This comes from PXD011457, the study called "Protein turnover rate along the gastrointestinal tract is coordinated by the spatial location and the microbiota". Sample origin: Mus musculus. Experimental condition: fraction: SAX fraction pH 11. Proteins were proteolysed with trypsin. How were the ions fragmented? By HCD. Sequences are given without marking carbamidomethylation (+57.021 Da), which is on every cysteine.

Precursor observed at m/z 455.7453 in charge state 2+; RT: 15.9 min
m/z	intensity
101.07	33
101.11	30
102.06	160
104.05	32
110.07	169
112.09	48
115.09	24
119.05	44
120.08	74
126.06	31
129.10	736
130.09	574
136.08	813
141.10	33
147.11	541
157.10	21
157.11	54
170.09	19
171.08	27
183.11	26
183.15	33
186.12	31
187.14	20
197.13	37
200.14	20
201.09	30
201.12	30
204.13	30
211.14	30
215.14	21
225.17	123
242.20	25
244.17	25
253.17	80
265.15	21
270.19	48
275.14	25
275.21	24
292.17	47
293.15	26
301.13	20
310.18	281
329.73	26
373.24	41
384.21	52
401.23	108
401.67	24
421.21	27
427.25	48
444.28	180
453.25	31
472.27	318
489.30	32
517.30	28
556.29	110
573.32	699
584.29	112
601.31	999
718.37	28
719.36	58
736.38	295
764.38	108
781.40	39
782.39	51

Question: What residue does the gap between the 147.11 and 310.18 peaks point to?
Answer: Delta = 163.07; match: tyrosine (Y) (residue mass 163.06).

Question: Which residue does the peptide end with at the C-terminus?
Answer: Lysine, i.e. K.

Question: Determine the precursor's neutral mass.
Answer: (m/z − 1.00728) × 2 = 909.476 Da.

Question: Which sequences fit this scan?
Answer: RLMAEYK, probability 99%

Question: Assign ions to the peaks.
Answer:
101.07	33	n/a
101.11	30	K immonium
102.06	160	E immonium
104.05	32	M immonium
110.07	169	n/a
112.09	48	R-NH3 immonium
115.09	24	n/a
119.05	44	n/a
120.08	74	n/a
126.06	31	n/a
129.10	736	y1-H2O
130.09	574	y1-NH3
136.08	813	Y immonium
141.10	33	n/a
147.11	541	y1
157.10	21	n/a
157.11	54	n/a
170.09	19	n/a
171.08	27	n/a
183.11	26	n/a
183.15	33	n/a
186.12	31	n/a
187.14	20	n/a
197.13	37	n/a
200.14	20	n/a
201.09	30	internal-AE
201.12	30	n/a
204.13	30	n/a
211.14	30	n/a
215.14	21	n/a
225.17	123	n/a
242.20	25	a2
244.17	25	n/a
253.17	80	b2-NH3
265.15	21	n/a
270.19	48	b2
275.14	25	n/a
275.21	24	n/a
292.17	47	y2-H2O
293.15	26	y2-NH3
301.13	20	n/a
310.18	281	y2
329.73	26	n/a
373.24	41	a3
384.21	52	b3-NH3
401.23	108	b3
401.67	24	n/a
421.21	27	y3-H2O
427.25	48	n/a
444.28	180	a4
453.25	31	n/a
472.27	318	b4
489.30	32	n/a
517.30	28	n/a
556.29	110	n/a
573.32	699	a5
584.29	112	b5-NH3
601.31	999	b5
718.37	28	n/a
719.36	58	n/a
736.38	295	a6
764.38	108	b6
781.40	39	n/a
782.39	51	n/a

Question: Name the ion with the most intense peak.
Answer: m/z 601.31 is due to b5, that is, the first 5 residues (RLMAE), charge 1+.